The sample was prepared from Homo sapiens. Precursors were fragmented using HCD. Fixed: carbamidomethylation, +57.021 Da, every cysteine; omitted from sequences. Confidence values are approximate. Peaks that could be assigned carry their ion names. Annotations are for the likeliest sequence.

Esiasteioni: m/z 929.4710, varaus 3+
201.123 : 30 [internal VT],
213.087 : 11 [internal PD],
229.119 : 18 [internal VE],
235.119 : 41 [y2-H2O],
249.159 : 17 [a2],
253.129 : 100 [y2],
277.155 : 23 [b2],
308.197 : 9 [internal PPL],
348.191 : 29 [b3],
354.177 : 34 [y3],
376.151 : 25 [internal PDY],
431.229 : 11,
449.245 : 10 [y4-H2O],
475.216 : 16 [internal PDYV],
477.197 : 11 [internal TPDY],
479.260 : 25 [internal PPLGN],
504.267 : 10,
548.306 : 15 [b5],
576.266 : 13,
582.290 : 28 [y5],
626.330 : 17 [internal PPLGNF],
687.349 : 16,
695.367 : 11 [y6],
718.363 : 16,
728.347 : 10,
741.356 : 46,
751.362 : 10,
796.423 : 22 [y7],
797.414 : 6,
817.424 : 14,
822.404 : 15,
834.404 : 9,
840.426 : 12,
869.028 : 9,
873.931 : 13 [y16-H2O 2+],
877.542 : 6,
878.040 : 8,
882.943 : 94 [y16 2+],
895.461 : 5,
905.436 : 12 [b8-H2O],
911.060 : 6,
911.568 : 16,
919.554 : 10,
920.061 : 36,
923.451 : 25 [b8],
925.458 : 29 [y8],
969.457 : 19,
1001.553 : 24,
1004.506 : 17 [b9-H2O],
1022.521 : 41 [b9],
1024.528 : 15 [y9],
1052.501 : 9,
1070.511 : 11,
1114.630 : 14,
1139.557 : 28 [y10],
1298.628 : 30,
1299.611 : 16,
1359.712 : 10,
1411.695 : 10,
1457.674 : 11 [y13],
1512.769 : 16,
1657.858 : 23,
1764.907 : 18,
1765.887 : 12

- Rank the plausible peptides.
  YLAVTPDYVPPLGNFDVETLDITPH
Match probability: 98%
Other possibilities: none

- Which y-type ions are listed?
  y2, y3, y5, y6, y7, y8, y9, y10, y13 and y16.